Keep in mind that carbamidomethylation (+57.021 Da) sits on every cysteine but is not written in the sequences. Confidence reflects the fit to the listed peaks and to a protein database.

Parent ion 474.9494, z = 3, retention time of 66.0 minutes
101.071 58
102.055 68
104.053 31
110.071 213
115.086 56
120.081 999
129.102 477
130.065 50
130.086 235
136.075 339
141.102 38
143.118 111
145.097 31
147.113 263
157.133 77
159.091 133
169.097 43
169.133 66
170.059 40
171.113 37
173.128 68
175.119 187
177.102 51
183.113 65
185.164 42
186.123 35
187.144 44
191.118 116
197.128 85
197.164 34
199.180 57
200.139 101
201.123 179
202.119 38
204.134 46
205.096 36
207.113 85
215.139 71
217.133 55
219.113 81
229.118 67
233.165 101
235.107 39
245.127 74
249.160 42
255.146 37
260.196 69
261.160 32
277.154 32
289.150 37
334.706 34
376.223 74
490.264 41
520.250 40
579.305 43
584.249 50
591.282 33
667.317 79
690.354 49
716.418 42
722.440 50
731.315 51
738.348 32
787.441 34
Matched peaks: 102.055: immonium E, 110.071: immonium H, 129.102: y1-H2O, 130.086: y1-NH3, 147.113: y1, 260.196: y2, 334.706: y6++, 490.264: b9++
Peptide: KLDELGVHSIAIK [fairly confident]
Mods: none; Chemical formula: C64H111N17O19; Calculated mass: 1421.8242 Da; Precursor mass error: +1.5 ppm; Intensity explained: 23%; Backbone bonds with an ion: 4 of 12; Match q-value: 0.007; Precursor neutral mass: 1421.826 Da; Order not fixed by the main ion series: K1-V7, H8-S9, I10-A11

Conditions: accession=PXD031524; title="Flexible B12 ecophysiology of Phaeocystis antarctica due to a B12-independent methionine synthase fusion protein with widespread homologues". Sample: Phaeocystis antarctica. Protein digestion was performed with trypsin. Acquisition was done on Q Exactive.